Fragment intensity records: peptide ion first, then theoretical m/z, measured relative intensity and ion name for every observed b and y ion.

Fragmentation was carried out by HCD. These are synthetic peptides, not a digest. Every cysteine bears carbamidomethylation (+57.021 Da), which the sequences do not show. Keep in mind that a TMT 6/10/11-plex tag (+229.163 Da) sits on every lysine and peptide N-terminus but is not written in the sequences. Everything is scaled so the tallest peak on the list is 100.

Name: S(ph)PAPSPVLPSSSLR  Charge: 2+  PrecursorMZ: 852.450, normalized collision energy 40
175.1190 66 y1
288.2030 12 y2
375.2350 10 y3
380.2216 2 y7++
397.1686 100 b1
462.2671 11 y4
478.2822 8 y9++
494.2213 1 b2
521.7982 1 y10++
549.2991 15 y5
565.2584 26 b3
570.3246 4 y11++
646.3519 77 y6
749.3433 7 b5
759.4359 26 y7
858.5043 6 y8
945.4644 6 b7
955.5571 44 y9
1042.5891 13 y10
1058.5485 2 b8
1139.6418 74 y11
1210.6790 16 y12
1307.7318 83 y13

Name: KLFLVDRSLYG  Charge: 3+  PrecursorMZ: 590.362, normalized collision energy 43
239.1026 42 y2
294.2177 64 b1++
350.7597 47 b2++
424.2939 100 b3++
480.8360 86 b4++
530.3702 45 b5++
587.4281 12 b1
587.8837 78 b6++
595.3198 78 y5
665.9342 5 b7++
700.5121 4 b2
709.4502 2 b8++
710.3468 12 y6
809.4152 23 y7
847.5806 6 b3
922.4993 23 y8
960.6647 5 b4
1059.7330 2 b5
1069.5676 21 y9
1174.7600 3 b6
1182.6517 20 y10

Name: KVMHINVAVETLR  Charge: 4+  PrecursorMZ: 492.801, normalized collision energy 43
175.1190 23 y1
288.2030 3 y2
294.2177 7 b1++
318.8701 6 b4+++
343.7519 28 b2++
356.5648 1 b5+++
389.2507 12 y3
394.5792 18 b6+++
409.2721 75 b3++
477.8016 100 b4++
518.2933 13 y4
534.3436 8 b5++
587.4281 5 b1
591.3651 15 b6++
617.3617 16 y5
640.8993 2 b7++
686.4965 4 b2
688.3988 17 y6
787.4672 5 y7
817.5370 5 b3
901.5101 4 y8

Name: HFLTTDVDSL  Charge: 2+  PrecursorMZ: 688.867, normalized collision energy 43
110.0706 3 immonium H
132.1019 18 y1
219.1339 20 y2
367.2291 100 b1
415.2421 1 b5++
472.7556 10 b6++
514.2975 92 b2
627.3816 38 b3
728.4293 8 b4
829.4769 2 b5
944.5039 20 b6

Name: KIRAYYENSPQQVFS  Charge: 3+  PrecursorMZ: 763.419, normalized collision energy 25
253.1183 45 y2
352.1867 3 y3
480.2453 6 y4
691.9135 6 b7++
705.3566 6 y6
748.9349 9 b8++
792.4509 61 b9++
905.0066 64 b11++
969.0359 100 b12++
1018.5701 73 b13++

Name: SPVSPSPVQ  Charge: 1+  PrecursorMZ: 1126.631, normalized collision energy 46
147.0764 31 y1
246.1448 15 y2
317.2022 100 b1
343.1976 12 y3
414.2550 16 b2
430.2296 3 y4
513.3234 30 b3
600.3555 16 b4
784.4402 1 b6

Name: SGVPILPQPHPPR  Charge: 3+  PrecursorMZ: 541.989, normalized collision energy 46
175.1190 20 y1
253.6453 2 y4++
272.1717 4 y2
302.1717 1 y5++
317.2022 4 b1
369.2245 29 y3
374.2237 22 b2
473.2921 100 b3
506.2834 4 y4
570.3448 10 b4
603.3362 20 y5
683.4290 19 b5
731.3947 1 y6
796.5130 4 b6
828.4475 13 y7
941.5316 2 y8

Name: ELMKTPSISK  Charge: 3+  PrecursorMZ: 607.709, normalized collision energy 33
359.2128 26 b1
376.2757 19 y1
380.7419 9 y5++
463.3078 29 y2
472.2969 14 b2
480.8013 41 b4++
531.3251 100 b5++
576.3918 13 y3
603.3373 14 b3
609.8947 22 y7++
623.3675 26 b7++
663.4238 10 y4
675.4150 22 y8++
679.9095 13 b8++
723.4255 10 b9++
731.9570 25 y9++
760.4766 58 y5
861.5243 13 y6
1061.6429 4 b5

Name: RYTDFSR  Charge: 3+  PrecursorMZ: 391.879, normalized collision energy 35
175.1190 46 y1
262.1510 8 y2
325.6948 7 b3++
383.2083 100 b4++
409.2194 61 y3
456.7425 7 b5++
500.2585 15 b6++
524.2463 12 y4
625.2940 16 y5
788.3574 1 y6

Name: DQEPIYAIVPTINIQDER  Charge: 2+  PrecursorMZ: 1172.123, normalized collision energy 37
175.1190 24 y1
304.1616 76 y2
345.1971 55 b1
419.1885 7 y3
473.2557 47 b2
547.2471 6 y4
602.2983 100 b3
660.3311 4 y5
699.3511 23 b4
774.3741 5 y6
812.4351 32 b5
887.4581 3 y7
975.4985 29 b6
988.5058 3 y8
1046.5356 37 b7
1085.5586 52 y9
1159.6196 21 b8
1184.6270 16 y10
1258.6881 19 b9
1297.7111 11 y11
1368.7482 12 y12
1531.8115 7 y13
1741.9484 10 y15

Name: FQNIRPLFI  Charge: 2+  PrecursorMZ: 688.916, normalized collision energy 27
279.1703 25 y2
377.2386 25 b1
444.7663 100 b5++
489.3072 33 y4
549.8347 17 b7++
623.3689 92 b8++
645.4083 17 y5
732.4242 17 b4
872.5353 25 y7
888.5253 17 b5
1000.5938 17 y8